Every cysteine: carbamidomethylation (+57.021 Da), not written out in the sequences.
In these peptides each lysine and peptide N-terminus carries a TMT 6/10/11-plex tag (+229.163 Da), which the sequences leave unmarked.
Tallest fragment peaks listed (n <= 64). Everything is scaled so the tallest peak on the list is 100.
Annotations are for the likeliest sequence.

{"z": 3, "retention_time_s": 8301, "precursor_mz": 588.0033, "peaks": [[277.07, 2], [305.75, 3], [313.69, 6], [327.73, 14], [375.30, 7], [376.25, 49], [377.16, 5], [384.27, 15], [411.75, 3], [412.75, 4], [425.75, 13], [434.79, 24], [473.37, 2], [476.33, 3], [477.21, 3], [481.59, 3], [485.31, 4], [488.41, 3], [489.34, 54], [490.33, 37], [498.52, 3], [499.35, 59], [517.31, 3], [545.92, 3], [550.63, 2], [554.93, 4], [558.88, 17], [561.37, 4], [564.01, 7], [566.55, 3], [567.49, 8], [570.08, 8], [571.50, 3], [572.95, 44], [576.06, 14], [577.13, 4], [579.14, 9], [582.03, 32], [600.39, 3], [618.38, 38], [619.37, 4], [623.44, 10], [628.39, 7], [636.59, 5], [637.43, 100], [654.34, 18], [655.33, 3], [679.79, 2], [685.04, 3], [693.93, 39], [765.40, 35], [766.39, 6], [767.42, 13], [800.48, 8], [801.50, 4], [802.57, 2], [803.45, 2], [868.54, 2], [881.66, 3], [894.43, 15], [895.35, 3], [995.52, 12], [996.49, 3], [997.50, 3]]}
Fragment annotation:
| m/z | ion |
|---|---|
| 376.25 | y1+ +K |
| 489.34 | y2+ +L |
| 618.38 | y3+ +E |
| 765.40 | y4+ +F |
| 894.43 | y5+ +E |
| 995.52 | y6+ +T |
| 554.93 | y7++ +L |
| 623.44 | y8++ +H |
| 517.31 | b2+ +WT |
| 654.34 | b3+ +H |
| 327.73 | b3++ |
| 767.42 | b4+ +L |
| 384.27 | b4++ |
| 868.54 | b5+ +T |
| 434.79 | b5++ |
| 499.35 | b6++ +E |
| 572.95 | b7++ +F |
| 637.43 | b8++ +E |
| 693.93 | b9++ +L |
| 600.39 | y3-H2O+ |
| 425.75 | b5-H2O++ |
| 582.03 | p-H2O+++ |
| 377.16 | y1+ isotope |
| 619.37 | y3+ isotope |
| 655.33 | b3+ isotope |
| 766.39 | y4+ isotope |
| 895.35 | y5+ isotope |
| 996.49 | y6+ isotope |
Assignment: WTHLTEFELK - 99%
Share of listed intensity explained: 75%
Bond coverage: 8 of 9
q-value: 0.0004
Source protein: Lysine-specific demethylase 2B (KDM2B, Q8NHM5)
Residues: 506-515
Protein's organism: Homo sapiens
Neutral mass: 1760.988 Da

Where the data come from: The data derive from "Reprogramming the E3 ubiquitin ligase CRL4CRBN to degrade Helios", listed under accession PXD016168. This sample is of Homo sapiens origin. Conditions of this sample: run type: fraction series; strain: Jurkat; material: cells; health: T-cell acute lymphoblastic leukemia cell line; time: 4 hours; tmt channels: vehicle (DMSO) x3, ALV1 1 µM, ALV2 1 µM; fraction: 2. For digestion, trypsin was used. Spectra from Orbitrap Fusion Lumos, fragmentation method CID. Low-resolution MS/MS; allow 0.5 m/z on fragment masses.